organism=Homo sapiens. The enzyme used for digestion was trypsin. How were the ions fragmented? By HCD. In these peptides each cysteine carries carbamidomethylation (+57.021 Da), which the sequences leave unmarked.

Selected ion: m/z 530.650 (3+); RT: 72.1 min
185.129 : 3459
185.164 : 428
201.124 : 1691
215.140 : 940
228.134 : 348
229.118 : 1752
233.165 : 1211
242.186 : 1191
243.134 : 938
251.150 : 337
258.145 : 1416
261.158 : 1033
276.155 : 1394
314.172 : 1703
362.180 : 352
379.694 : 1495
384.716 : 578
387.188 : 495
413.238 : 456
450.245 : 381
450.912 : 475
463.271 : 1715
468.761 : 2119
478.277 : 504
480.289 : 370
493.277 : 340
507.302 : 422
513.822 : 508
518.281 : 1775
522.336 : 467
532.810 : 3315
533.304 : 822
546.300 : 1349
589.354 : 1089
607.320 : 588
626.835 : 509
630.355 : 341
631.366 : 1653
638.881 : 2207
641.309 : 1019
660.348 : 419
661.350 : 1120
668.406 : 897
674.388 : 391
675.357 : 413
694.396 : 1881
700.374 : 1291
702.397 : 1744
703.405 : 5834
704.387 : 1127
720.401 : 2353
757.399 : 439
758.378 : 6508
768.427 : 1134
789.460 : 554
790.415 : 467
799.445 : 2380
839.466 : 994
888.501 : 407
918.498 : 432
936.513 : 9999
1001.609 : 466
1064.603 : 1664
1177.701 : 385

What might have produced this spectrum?
ALEVIKPAHILQ[+0.9840]EK
How sure: secure, 99%

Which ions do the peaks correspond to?
| m/z | ion |
|---|---|
| 936.513 | y8 |
| 703.405 | y12(2+) |
| 185.129 | b2 |
| 532.810 | y9(2+) |
| 638.881 | y11(2+) |
| 468.761 | y8(2+) |
| 694.396 | y12-18(2+) |
| 518.281 | y4 |
| 229.118 | int EV |
| 314.172 | b3 |
| 201.124 | int EV-28 |
| 1064.603 | y9 |
| 631.366 | y5 |
| 258.145 | y2-18 |
| 276.155 | y2 |
| 242.186 | int IK |
| 768.427 | y6 |
| 589.354 | y10(2+) |
| 839.466 | y7 |
| 215.140 | int LE-28 |
| 243.134 | int LE |
| 384.716 | y6(2+) |
| 387.188 | y3-18 |
| 413.238 | b4 |
| 918.498 | y8-18 |
| 1177.701 | y10 |
| 480.289 | b9(2+) |
| 493.277 | int HILQ[+0.9840] |
| 251.150 | int HI |

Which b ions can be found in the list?
b2, b3, b4 and b9.

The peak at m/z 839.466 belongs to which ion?
The signal at m/z 839.466 corresponds to y7, namely the last 7 residues (AHILQEK), charge 1+.